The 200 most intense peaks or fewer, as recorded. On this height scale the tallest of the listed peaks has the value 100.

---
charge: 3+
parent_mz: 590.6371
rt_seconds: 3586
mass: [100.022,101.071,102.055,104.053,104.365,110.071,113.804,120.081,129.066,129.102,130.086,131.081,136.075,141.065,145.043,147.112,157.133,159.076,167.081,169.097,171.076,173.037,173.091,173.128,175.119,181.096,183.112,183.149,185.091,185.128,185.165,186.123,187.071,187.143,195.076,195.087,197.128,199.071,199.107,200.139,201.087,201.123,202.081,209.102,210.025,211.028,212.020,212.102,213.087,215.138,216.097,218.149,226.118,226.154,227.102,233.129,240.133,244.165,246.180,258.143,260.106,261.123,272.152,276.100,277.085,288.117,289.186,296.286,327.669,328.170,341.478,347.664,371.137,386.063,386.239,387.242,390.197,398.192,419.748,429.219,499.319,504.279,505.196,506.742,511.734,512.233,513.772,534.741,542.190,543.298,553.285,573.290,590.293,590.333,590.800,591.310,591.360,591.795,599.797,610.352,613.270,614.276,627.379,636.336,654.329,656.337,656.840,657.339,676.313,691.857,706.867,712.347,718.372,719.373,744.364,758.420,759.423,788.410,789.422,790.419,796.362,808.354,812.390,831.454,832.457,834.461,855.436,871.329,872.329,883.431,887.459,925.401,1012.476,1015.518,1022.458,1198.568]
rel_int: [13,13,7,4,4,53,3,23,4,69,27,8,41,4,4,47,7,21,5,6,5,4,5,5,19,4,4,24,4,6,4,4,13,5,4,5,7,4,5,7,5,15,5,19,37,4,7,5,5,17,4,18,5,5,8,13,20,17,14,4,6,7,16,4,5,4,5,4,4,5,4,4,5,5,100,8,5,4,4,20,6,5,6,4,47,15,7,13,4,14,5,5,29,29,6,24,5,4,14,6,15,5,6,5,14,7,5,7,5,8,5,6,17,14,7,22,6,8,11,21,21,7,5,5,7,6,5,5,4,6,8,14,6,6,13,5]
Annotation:
147.112,y1 +K
218.149,y2 +A
289.186,y3 +A
386.239,y4 +P
499.319,y5 +I
627.379,y6 +Q
758.420,y7 +M
887.459,y8 +E
1015.518,y10 +GA
159.076,b2 +TG
429.219,b4 +RN
654.329,b6 +PQ
327.669,b6^2
812.390,b8 +TG
883.431,b9 +A
1012.476,b10 +E
506.742,b10^2
129.102,y1-H2O
130.086,y1-NH3
200.139,y2-H2O
201.123,y2-NH3
610.352,y6-NH3
141.065,b2-H2O
398.192,b8-NH3^2
131.081,a2
855.436,a9
240.133,internal PAA
328.170,internal GRN
101.071,imm(Q)
102.055,imm(E)
104.053,imm(M)
387.242,y4 M+1
759.423,y7 M+1
Interpretation: TGRNPQTGAEMQIPAAK 99%
Modified residues: none
Chemical formula: C73H124N24O25S
Calculated mass: 1768.8890 Da
Measured neutral mass: 1768.889 Da
Order not fixed by the main ion series: T1-G2, R3-N4, P5-Q6

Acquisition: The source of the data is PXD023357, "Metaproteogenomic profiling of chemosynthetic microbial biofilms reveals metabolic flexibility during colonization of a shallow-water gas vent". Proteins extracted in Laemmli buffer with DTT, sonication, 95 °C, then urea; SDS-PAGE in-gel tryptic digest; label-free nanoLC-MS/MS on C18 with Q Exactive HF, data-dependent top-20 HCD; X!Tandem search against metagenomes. Recorded for this sample: organism: microbial mat metagenome (Epsilon- and Gammaproteobacteria); material: filamentous microbial biofilm; setting: shallow-water marine gas vent, about 3 m depth; extract: total protein, Laemmli buffer and urea, in-gel trypsin digest; method: label-free nanoLC-MS/MS, C18, Q Exactive HF, data-dependent acquisition. Proteins were proteolysed with trypsin.